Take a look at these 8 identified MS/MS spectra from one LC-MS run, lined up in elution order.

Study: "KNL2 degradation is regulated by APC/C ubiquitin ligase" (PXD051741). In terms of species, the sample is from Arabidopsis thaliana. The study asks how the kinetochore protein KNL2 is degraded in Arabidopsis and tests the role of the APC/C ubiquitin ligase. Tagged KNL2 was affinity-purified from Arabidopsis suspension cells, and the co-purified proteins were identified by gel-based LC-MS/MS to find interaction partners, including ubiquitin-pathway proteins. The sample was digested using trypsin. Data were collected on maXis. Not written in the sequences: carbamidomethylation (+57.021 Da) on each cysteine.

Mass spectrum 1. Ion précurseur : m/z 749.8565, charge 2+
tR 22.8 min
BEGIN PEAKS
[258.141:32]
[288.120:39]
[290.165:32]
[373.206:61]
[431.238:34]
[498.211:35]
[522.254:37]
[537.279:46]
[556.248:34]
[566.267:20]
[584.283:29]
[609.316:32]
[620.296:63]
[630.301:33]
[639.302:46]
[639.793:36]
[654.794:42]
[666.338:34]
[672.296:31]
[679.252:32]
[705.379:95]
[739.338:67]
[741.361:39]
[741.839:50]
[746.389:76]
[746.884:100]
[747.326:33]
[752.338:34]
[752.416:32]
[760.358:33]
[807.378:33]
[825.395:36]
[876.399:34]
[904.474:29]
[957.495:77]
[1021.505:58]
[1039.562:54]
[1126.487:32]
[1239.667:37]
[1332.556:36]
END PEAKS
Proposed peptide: WNNQPVHSYPEK
Confidence in the match: 90%
Modifications: none
Explained intensity: 15%
Cleavages seen: 3 of 11
Matched peaks:
- y3 +PEK, 373.206
- y6 +HSY, 760.358
- b6, 739.338
- b7 +H, 876.399
- b9 +SY, 1126.487
- y2-H2O, 258.141

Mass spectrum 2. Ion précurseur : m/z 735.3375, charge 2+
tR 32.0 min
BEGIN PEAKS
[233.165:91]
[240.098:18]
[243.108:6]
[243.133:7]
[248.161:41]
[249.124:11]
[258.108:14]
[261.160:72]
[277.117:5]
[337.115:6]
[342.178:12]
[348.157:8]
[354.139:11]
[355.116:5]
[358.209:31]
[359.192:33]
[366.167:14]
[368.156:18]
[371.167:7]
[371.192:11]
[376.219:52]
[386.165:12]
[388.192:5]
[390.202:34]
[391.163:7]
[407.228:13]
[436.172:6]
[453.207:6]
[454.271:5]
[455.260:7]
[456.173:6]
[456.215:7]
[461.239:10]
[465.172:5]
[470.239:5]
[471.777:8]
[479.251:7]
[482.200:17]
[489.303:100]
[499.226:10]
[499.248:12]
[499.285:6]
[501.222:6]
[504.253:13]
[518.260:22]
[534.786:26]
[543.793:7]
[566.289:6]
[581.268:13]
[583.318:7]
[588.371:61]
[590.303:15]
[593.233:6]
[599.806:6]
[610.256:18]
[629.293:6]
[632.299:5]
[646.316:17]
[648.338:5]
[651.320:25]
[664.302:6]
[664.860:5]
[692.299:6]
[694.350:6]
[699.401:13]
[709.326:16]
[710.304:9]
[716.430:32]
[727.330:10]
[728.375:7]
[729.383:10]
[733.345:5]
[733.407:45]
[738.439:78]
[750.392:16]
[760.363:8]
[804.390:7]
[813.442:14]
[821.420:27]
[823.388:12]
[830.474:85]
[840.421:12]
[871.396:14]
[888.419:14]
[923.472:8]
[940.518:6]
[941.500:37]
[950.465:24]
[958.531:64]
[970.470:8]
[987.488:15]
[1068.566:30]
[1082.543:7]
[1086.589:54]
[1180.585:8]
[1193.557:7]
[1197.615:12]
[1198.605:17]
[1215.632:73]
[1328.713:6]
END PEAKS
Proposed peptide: FENEEAVFNSQR
Confidence in the match: 90%
Modifications: none
Explained intensity: 9%
Cleavages seen: 8 of 11
Matched peaks:
- y3 +SQR, 390.202
- y4 +N, 504.253
- y5 +F, 651.320
- y6 +V, 750.392
- y7 +A, 821.420
- y8 +E, 950.465
- y10 +NE, 1193.557
- b2 +FE, 277.117
- b3 +N, 391.163
- y7-NH3, 804.390
- a2, 249.124

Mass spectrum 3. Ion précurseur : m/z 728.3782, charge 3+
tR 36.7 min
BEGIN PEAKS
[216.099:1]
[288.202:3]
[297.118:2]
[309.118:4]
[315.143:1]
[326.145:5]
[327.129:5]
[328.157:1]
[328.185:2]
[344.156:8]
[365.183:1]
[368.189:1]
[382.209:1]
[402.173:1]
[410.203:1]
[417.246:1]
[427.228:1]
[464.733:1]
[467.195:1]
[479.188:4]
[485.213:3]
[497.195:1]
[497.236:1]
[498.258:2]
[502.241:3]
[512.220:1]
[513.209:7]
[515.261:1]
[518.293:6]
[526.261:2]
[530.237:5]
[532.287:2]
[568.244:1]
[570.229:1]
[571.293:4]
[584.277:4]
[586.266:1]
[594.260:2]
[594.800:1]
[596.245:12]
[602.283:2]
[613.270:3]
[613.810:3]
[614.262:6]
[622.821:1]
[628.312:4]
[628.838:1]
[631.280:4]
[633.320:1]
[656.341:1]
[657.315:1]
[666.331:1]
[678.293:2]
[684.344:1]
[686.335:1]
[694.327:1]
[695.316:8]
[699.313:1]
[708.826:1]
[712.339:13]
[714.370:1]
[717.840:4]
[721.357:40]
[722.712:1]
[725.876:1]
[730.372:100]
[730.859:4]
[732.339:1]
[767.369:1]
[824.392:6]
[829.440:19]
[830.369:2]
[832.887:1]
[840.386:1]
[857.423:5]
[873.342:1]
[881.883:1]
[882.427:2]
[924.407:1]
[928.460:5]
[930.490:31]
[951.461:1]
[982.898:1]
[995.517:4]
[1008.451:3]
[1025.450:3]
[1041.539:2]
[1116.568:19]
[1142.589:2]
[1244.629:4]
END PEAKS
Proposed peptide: RQEELPELFLAQTGTGTHR
Confidence in the match: 90%
Modifications: none
Explained intensity: 12%
Cleavages seen: 9 of 18
Source protein: Pentatricopeptide repeat-containing protein At5g46580, chloroplastic (At5g46580, Q9LS25)
Matched peaks:
- y5, 571.293
- y6 +G, 628.312
- y7^2 +T, 365.183
- y8 +Q, 857.423
- y9 +A, 928.460
- y9^2, 464.733
- y10 +L, 1041.539
- y11^2 +F, 594.800
- b5, 656.341
- b7 +PE, 882.427
- b8 +L, 995.517
- b8^2, 498.258
- b9 +F, 1142.589
- y7-NH3, 712.339
- y8-NH3, 840.386
- b6-H2O^2, 368.189
- precursor-NH3^3, 722.712

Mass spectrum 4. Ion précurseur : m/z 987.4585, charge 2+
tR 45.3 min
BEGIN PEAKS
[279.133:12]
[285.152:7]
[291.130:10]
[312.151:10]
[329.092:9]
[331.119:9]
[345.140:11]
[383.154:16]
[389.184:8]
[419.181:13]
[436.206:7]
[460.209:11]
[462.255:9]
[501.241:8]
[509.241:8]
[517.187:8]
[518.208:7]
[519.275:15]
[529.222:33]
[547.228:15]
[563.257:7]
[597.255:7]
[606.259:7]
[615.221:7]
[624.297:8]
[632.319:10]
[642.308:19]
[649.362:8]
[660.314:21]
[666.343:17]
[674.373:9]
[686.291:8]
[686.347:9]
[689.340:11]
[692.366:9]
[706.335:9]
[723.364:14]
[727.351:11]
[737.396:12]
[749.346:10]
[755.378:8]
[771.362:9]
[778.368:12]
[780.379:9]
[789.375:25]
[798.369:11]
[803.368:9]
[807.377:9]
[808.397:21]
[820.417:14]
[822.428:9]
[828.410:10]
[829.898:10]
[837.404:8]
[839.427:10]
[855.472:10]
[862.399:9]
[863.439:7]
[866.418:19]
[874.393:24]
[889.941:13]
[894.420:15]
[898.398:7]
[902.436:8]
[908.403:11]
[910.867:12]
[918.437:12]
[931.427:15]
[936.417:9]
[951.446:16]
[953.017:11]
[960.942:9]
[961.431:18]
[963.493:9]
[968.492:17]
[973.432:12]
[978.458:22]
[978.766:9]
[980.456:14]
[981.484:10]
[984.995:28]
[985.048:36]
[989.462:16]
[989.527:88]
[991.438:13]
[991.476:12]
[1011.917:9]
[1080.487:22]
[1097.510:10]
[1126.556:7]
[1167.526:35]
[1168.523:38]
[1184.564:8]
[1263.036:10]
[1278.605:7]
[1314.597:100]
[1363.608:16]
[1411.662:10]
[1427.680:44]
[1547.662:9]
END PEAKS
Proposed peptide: DTTTQLFSENNGFGSIDK
Confidence in the match: 99%
Modifications: none
Explained intensity: 37%
Cleavages seen: 11 of 17
Matched peaks:
- y4, 462.255
- y5 +G, 519.275
- y6 +F, 666.343
- y7 +G, 723.364
- y8 +N, 837.404
- y9 +N, 951.446
- y10 +E, 1080.487
- y11 +S, 1167.526
- y12 +F, 1314.597
- y13 +L, 1427.680
- y14^2 +Q, 778.368
- b4, 419.181
- b5 +Q, 547.228
- b6 +L, 660.314
- b7 +F, 807.377
- b8 +S, 894.420
- y7-NH3, 706.335
- b5-H2O, 529.222
- b6-H2O, 642.308
- b7-H2O, 789.375
- a6, 632.319
- a8, 866.418
- precursor-H2O^2, 978.458
- y11+i, 1168.523

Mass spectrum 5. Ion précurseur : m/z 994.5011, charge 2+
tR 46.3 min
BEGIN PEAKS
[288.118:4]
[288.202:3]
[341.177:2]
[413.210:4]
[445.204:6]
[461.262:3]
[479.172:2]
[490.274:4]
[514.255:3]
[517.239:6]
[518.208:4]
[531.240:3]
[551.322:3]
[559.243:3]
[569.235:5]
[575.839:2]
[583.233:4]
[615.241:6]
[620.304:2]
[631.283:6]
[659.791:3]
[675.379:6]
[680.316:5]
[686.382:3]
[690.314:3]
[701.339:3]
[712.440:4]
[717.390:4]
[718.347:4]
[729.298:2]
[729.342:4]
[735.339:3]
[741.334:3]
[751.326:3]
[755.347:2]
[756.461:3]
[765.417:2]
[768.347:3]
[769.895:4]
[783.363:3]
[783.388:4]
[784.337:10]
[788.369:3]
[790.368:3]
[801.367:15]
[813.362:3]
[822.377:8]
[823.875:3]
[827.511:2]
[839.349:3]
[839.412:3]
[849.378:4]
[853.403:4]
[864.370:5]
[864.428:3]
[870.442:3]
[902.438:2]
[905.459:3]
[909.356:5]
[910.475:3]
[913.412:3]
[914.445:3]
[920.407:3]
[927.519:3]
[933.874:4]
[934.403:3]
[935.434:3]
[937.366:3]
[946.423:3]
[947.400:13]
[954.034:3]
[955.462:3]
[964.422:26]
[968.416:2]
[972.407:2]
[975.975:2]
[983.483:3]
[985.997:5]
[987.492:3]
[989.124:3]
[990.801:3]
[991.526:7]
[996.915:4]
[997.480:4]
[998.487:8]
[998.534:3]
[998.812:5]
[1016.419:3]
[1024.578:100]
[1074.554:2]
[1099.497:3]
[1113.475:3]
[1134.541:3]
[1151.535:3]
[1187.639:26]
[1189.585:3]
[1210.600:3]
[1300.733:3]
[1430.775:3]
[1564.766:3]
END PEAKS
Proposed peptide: NVTDEELYPPLDINTVR
Confidence in the match: 90%
Modifications: none
Explained intensity: 42%
Cleavages seen: 6 of 16
Matched peaks:
- y6, 717.390
- y8 +PL, 927.519
- y9 +P, 1024.578
- y10 +Y, 1187.639
- y11 +L, 1300.733
- b5, 559.243
- b7 +EL, 801.367
- b8 +Y, 964.422
- b7-H2O, 783.363
- b7-NH3, 784.337
- b8-H2O, 946.423
- b8-NH3, 947.400
- a5, 531.240
- precursor-NH3^2, 985.997

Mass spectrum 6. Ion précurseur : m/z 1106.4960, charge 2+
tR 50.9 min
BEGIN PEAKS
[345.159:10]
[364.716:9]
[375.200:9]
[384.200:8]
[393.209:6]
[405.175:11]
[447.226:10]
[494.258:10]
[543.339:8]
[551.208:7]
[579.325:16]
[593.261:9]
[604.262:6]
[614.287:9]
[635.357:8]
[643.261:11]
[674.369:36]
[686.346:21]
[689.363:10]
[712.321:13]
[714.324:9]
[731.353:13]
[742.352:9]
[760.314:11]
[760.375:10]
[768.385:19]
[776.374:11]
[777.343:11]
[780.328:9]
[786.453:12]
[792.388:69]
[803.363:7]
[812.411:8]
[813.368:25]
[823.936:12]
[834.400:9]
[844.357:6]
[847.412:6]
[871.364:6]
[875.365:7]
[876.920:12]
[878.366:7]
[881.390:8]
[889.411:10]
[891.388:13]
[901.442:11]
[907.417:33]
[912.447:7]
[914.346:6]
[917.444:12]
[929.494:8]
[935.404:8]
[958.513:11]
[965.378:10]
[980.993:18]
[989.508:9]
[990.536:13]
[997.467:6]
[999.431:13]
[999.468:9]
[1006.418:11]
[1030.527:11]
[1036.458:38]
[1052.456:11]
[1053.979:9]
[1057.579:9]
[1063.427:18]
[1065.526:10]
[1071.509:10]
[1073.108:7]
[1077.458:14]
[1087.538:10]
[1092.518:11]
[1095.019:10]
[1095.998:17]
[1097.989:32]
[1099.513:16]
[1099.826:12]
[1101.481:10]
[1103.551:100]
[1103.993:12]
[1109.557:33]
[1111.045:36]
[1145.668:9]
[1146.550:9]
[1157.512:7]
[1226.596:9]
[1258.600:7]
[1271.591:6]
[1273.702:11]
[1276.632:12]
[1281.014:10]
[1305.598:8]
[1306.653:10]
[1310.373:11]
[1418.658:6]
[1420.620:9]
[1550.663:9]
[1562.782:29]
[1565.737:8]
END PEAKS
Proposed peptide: VLNMLCCWVEDPNSEAFK
Confidence in the match: 90%
Modifications: only the fixed ones
Explained intensity: 19%
Cleavages seen: 7 of 17
Matched peaks:
- y4, 494.258
- y7 +PNS, 792.388
- y8 +D, 907.417
- y9 +E, 1036.458
- b6, 731.353
- b7 +C, 891.388
- b8 +W, 1077.458
- b10 +VE, 1305.598
- b11 +D, 1420.620
- y8-H2O, 889.411
- b6-NH3, 714.324
- precursor-NH3^2, 1097.989

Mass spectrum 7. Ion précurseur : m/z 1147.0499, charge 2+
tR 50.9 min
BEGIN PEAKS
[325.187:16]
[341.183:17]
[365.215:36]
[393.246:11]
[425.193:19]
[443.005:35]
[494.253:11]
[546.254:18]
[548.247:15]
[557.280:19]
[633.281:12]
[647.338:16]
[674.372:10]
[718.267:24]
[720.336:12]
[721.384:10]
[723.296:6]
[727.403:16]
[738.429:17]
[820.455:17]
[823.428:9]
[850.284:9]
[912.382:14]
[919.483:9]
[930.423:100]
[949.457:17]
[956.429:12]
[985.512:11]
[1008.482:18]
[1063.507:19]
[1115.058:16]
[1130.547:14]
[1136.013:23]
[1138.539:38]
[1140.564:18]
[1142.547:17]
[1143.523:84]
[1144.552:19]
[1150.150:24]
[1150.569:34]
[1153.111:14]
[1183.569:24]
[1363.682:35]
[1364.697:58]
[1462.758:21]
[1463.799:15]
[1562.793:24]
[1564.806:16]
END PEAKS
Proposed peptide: DSSGNQELVNVDSQVQDIFAK
Confidence in the match: 90%
Modifications: none
Explained intensity: 43%
Cleavages seen: 7 of 20
Matched peaks:
- y3 +FAK, 365.215
- y6 +QDI, 721.384
- y7 +V, 820.455
- y10 +DSQ, 1150.569
- y12 +NV, 1363.682
- y13 +V, 1462.758
- b7, 718.267
- b9 +LV, 930.423
- b11 +NV, 1143.523
- precursor-NH3^2, 1138.539
- y12+i, 1364.697

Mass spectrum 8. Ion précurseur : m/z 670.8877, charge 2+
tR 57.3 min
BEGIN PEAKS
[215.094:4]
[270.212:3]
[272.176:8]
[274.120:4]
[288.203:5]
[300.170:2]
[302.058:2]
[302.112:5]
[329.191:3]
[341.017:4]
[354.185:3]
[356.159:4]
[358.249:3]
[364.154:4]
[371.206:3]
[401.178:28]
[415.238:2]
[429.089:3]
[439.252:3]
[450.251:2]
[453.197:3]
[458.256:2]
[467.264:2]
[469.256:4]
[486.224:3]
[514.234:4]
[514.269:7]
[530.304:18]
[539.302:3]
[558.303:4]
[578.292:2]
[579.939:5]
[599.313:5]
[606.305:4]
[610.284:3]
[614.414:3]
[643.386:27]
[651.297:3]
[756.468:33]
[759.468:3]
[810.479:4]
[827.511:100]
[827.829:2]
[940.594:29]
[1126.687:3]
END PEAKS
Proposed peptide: VDWIALINQLR
Confidence in the match: 99%
Modifications: none
Explained intensity: 75%
Cleavages seen: 7 of 10
Matched peaks:
- y2 +LR, 288.203
- y4 +NQ, 530.304
- y5 +I, 643.386
- y6 +L, 756.468
- y7 +A, 827.511
- y8 +I, 940.594
- y9 +W, 1126.687
- b3 +VDW, 401.178
- b4 +I, 514.269
- y7-NH3, 810.479
- internal WI-CO, 272.176
- internal DW-CO, 274.120
- internal WI, 300.170
- internal DW, 302.112
- internal WIA, 371.206